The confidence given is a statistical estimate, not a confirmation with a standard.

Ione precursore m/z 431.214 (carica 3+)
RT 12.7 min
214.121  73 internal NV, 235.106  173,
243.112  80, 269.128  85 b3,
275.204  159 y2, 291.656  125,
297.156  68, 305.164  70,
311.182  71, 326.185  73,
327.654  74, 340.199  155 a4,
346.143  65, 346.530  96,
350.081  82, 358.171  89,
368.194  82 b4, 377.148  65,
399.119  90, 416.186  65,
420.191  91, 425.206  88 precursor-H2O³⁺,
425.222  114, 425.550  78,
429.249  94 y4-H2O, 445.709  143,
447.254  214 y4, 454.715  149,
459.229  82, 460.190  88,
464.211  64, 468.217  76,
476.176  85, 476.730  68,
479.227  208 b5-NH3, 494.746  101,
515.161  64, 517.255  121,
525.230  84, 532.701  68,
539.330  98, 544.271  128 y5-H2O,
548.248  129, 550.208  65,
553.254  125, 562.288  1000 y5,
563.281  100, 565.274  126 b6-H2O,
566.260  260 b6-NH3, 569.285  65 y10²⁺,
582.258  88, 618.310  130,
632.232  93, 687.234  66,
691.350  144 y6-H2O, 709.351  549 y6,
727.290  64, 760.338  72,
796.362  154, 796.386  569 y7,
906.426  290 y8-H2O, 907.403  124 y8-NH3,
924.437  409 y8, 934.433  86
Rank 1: GPNVQSFDGDKK, 99%
Mods: none
Explained intensity: 54%
Bonds covered: 8 of 11
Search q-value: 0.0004
Residues the ladder does not order: G1-P2, G9-D10

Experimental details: The sample analysed here came from Adineta vaga. Experimental condition: material: whole animal soluble protein extract. Proteins were cut into peptides with trypsin. Recorded on timsTOF Pro.